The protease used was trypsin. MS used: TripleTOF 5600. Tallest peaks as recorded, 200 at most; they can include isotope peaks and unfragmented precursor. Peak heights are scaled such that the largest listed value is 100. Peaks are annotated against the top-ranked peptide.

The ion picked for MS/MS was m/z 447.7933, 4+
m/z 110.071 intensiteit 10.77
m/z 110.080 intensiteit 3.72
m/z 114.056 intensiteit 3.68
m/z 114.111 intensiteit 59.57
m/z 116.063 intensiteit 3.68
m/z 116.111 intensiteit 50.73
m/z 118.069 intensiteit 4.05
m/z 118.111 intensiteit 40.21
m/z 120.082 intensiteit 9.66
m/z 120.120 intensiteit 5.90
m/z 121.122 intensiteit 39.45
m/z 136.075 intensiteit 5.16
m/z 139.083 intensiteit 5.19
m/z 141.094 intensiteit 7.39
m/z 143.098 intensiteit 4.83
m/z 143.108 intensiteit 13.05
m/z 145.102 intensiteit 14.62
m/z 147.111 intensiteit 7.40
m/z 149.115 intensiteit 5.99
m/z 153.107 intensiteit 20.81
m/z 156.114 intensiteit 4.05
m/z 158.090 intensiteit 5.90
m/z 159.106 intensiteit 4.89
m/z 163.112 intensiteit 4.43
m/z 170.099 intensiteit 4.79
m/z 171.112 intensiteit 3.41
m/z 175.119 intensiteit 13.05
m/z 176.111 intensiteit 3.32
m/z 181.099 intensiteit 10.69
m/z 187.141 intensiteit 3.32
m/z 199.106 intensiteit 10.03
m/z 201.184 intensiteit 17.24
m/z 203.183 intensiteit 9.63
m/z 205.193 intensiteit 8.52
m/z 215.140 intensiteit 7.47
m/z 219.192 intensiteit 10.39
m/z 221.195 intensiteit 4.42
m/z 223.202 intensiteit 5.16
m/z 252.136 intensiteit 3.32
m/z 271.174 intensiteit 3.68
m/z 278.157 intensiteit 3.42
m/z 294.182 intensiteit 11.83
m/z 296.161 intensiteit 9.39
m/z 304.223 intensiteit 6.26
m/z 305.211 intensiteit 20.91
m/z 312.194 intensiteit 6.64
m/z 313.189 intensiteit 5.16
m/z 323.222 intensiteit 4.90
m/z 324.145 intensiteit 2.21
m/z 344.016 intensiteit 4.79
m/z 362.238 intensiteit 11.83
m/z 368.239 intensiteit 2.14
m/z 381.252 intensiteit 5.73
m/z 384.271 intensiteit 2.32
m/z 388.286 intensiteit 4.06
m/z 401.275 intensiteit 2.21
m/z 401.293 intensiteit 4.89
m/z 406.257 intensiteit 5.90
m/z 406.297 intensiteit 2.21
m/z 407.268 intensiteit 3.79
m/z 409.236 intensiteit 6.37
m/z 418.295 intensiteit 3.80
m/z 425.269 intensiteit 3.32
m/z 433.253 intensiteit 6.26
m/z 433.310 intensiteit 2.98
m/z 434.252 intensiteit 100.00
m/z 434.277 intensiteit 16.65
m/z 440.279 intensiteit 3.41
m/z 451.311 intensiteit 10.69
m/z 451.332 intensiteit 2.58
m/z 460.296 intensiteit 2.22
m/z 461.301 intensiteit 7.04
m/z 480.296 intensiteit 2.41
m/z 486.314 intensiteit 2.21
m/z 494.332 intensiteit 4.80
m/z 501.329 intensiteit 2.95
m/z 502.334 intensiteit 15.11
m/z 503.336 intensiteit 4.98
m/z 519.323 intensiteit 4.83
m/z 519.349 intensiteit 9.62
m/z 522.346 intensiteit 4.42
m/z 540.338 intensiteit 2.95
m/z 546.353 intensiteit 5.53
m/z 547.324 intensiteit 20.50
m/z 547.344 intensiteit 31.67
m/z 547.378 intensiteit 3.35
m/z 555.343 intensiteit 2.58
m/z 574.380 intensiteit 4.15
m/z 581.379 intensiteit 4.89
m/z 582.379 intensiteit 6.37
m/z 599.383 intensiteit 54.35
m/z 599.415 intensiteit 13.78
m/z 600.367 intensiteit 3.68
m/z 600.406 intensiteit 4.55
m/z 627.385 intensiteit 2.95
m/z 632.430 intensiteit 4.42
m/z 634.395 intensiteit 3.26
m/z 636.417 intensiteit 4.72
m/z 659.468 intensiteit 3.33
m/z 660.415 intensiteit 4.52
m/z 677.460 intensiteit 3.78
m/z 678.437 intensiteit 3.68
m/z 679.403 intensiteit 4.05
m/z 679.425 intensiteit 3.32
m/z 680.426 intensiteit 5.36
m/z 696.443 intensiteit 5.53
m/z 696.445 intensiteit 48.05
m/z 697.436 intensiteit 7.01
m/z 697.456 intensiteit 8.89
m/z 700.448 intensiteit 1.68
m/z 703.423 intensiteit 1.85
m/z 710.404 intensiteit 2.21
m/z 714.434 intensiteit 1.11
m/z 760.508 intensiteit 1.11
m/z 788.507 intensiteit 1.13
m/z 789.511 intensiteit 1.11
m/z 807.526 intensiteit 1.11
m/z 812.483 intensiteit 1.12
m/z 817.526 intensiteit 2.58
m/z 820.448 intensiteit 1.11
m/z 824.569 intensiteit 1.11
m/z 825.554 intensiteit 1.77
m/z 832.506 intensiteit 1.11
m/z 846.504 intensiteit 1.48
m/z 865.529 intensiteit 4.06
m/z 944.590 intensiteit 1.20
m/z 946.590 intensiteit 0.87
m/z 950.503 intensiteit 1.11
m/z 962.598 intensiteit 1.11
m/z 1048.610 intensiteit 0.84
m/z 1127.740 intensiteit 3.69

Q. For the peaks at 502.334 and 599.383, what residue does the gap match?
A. gap=97.049; residue=proline (P); residue mass=97.053

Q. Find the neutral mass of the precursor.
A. 1787.144 Da. Working: subtract the proton mass 1.00728 from the m/z, then multiply by 4.

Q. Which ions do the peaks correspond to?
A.
175.119: y1 +R
401.293: y3 +IL
502.334: y4 +T
599.383: y5 +P
696.443: y6 +P
434.252: b1 +[+304.2054]-E
547.344: b2 +L
660.415: b3 +I
807.526: b9++
158.090: y1-NH3
271.174: y2-NH3
581.379: y5-H2O
678.437: y6-H2O
679.403: y6-NH3
406.257: a1
519.349: a2
632.430: a3
294.182: int. PTI-H2O
296.161: int. PPT
312.194: int. PTI
305.211: intact tag
114.111: reporter
116.111: reporter
118.111: reporter
120.120: reporter
121.122: reporter
503.336: y4 isotope

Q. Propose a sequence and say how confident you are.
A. [+304.2054]-ELIK[+304.2054]PPTILR
Est. probability: 0.99
Could also be: none found

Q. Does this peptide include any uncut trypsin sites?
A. None.

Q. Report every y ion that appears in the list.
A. y1, y3, y4, y5 and y6.

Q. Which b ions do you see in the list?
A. b1, b2, b3 and b9.